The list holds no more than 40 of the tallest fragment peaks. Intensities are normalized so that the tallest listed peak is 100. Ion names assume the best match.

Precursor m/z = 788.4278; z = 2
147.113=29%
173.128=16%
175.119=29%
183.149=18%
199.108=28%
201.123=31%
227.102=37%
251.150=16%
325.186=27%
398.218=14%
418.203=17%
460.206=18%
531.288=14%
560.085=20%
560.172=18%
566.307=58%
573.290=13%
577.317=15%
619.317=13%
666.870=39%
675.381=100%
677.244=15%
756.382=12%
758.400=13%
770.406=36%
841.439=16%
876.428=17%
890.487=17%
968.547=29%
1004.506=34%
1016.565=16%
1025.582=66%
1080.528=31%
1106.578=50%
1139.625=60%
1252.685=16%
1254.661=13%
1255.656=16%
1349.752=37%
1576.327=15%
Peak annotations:
y1+ 175.119
y4+ 418.203
y5+ 531.288
y9+ 968.547
y10+ 1025.582
y11+ 1139.625
y12+ 1252.685
y13+ 1349.752
y13++ 675.381
b2+ 227.102
y13-NH3++ 666.870
a2+ 199.108
internal-PLN 325.186
Possible sequences: {"PEPLNGPINILGEGR": "99%"}
Modifications: none; Molecular formula: C69H114N20O22; Precursor mass error: -0.4 ppm; Cleavages seen: 8 of 14; Measured neutral mass: 1574.841 Da; Order not fixed by the main ion series: P1-E2, P7-I10, G12-G14

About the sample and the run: The specimen is from Homo sapiens. Experimental condition: strain: NB4; material: cells; medium: RPMI-1640; method: label-free nanoLC-MS/MS, Q Exactive, Top10 HCD. Fragment ions were generated by HCD.